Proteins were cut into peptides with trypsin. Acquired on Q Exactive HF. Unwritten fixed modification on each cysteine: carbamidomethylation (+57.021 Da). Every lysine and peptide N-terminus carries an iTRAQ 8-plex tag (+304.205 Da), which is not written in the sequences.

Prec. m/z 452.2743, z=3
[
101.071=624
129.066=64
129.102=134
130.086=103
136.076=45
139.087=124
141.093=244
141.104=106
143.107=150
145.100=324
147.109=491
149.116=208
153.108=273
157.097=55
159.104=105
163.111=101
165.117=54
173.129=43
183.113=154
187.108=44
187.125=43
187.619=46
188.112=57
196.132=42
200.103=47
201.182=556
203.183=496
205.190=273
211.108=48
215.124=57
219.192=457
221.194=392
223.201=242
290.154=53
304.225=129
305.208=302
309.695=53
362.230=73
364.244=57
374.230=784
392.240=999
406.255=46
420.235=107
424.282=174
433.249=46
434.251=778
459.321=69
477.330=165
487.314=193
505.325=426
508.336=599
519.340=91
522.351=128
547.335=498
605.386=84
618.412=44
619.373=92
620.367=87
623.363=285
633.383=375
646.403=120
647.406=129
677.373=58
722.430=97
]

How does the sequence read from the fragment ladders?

Precursor: m/z 452.2743; charge: 3+; neutral mass: 1353.801 Da.

y-ion series, C-terminus onward, starting at 19.018 (water plus a proton):
y2 508.336: +489.318 = possibly G + K(+304.21)
y3 623.363: +115.027 = D
y4 722.430: +99.067 = V
Remainder from the last y ion to MH+: 632.38 = a gap, not read here

In the b series, reading runs from the N-terminus and begins at a proton (1.007):
b1 392.240: +391.233 = S with the terminal +304.21
b2 505.325: +113.085 = L/I
b3 633.383: +128.058 = Q

Putting the steps together: SLQVD{489.318}. This is not a full sequence. L stands for leucine or isoleucine, which have the same mass.

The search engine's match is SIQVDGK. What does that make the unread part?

489.318 Da is GK(+304.21), whose residues add up to 489.322.
The peptide's calculated mass is 1353.808 Da.

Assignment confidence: fairly high
Interpreted peaks: y2 (508.336); y3 (623.363); y4 (722.430); b1 (392.240); b2 (505.325); b3 (633.383); b2-H2O (487.314); a1 (364.244); a2 (477.330); a3 (605.386); Q immonium (101.071); cleaved tag (305.208)